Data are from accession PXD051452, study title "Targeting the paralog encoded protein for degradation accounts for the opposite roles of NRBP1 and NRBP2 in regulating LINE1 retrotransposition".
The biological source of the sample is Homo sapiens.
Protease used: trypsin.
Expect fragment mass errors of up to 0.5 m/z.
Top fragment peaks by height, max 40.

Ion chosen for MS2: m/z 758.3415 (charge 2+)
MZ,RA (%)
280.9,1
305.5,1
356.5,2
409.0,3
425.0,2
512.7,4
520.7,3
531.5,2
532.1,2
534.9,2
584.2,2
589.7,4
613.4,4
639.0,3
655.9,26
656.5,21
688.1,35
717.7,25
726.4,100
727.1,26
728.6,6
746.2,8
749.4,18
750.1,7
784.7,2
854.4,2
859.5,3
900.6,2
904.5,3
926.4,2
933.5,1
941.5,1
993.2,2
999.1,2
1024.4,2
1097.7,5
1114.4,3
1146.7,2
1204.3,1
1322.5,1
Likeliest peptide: [Delta:H(2)C(2)]-DGRHPQGEQM[Oxidation]YR (confidence 0.25)
Precursor neutral mass: 1514.668 Da
Fragment assignments: 589.7 b5 | 613.4 y4 | 688.1 y11++ | 717.7 b6 | 749.4 p-H2O++